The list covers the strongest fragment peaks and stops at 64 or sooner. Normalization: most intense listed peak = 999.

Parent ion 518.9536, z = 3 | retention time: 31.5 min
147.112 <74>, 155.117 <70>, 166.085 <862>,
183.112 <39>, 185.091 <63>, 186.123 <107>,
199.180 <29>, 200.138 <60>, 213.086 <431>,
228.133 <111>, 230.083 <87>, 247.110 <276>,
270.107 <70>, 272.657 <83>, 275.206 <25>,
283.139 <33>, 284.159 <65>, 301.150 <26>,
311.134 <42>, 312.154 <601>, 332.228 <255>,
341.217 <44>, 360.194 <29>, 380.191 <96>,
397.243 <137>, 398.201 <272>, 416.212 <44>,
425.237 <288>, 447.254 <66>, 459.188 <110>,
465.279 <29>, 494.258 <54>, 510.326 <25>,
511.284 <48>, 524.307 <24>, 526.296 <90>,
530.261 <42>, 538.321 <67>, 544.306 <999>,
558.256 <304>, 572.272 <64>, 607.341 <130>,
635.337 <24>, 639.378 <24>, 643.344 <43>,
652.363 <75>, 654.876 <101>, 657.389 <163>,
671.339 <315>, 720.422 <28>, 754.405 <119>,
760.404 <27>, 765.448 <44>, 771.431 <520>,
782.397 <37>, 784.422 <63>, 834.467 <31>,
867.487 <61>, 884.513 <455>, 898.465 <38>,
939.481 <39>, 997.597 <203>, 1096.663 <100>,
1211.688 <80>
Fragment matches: 147.112 (y1); 183.112 (b2-CH4SO); 185.091 (int. PD-CO); 186.123 (int. GK); 200.138 (int. IN-CO); 213.086 (int. PD); 228.133 (int. IN); 247.110 (b2); 270.107 (int. PDG); 272.657 (y5^2); 275.206 (y2); 301.150 (int. DGK); 312.154 (int. PDV); 332.228 (y3); 341.217 (int. IIN); 398.201 (int. PDGK); 425.237 (int. PDVI); 447.254 (y4); 459.188 (b4); 494.258 (b5-CH4SO); 526.296 (y5-H2O); 530.261 (a5); 538.321 (int. PDVII); 544.306 (y5); 558.256 (b5); 607.341 (b6-CH4SO); 639.378 (y6-H2O); 643.344 (a6); 652.363 (int. PDVIIN); 654.876 (y12^2); 657.389 (y6); 671.339 (b6); 720.422 (b7-CH4SO); 754.405 (y7-NH3); 771.431 (y7); 784.422 (b7); 834.467 (b8-CH4SO); 867.487 (y8-NH3); 884.513 (y8); 898.465 (b8); 997.597 (y9); 1096.663 (y10); 1211.688 (y11)
Interpretation: VM[Oxidation]PDVIINLPDGKK (0.99)
Modifications: oxidation on M2 | Matched intensity: 79% | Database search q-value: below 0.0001 | Organism: Flavobacterium johnsoniae | Neutral mass: 1553.839 Da

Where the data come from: In terms of species, the sample is from Flavobacterium johnsoniae UW101. Digestion was done with trypsin. Acquired on Orbitrap Fusion Lumos.